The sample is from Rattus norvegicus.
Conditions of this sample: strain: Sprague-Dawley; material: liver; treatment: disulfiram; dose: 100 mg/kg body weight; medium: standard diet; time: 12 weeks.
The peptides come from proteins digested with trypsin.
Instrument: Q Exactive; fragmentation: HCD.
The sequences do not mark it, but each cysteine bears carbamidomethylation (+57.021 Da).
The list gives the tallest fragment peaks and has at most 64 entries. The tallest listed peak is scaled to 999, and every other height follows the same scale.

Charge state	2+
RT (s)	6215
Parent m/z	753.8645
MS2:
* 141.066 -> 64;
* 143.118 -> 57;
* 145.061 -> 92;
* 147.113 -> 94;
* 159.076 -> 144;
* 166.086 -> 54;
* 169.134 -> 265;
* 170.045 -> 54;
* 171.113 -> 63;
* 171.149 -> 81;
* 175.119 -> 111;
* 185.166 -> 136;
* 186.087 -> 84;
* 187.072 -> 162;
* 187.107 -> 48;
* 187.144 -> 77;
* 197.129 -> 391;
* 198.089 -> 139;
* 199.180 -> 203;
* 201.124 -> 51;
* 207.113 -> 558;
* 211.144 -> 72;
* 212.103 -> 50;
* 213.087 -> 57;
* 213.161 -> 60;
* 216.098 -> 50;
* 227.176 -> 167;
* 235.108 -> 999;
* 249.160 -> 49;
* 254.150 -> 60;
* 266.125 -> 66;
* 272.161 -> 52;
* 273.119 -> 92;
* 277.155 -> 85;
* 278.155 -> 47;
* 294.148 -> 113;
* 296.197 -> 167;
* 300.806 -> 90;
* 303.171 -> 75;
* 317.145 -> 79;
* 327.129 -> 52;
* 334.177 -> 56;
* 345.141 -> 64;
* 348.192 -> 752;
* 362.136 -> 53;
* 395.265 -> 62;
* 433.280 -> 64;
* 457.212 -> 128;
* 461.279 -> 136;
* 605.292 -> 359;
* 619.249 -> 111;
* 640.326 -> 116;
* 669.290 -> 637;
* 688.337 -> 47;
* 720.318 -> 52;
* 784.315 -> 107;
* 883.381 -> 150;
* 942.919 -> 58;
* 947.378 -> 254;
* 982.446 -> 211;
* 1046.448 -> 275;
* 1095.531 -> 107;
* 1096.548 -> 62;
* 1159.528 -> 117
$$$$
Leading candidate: AYLIVYDPDYM(ox)K - very high
Modifications: oxidation on M11; Precursor mass error: +2.1 ppm; Source protein: Cytochrome P450 4A10 (Cyp4a10, P08516); Protein positions: 94-105; Organism: Rattus norvegicus; Residues whose order the peaks leave open: A1-Y2, P8-D9
Ion assignments: y1 = 147.113, y2 = 294.148, y3 = 457.212, y5 = 669.290, y6 = 784.315, y7 = 947.378, y8 = 1046.448, y9 = 1159.528, b2 = 235.108, b3 = 348.192, b4 = 461.279, y5-CH4SO = 605.292, y6-CH4SO = 720.318, y7-CH4SO = 883.381, y8-CH4SO = 982.446, y9-CH4SO = 1095.531, a2 = 207.113, a4 = 433.280, int IV-CO = 185.166, int LI-CO = 199.180, int DP = 213.087, int IV = 213.161, int LI = 227.176, int YL-CO = 249.160, int YL = 277.155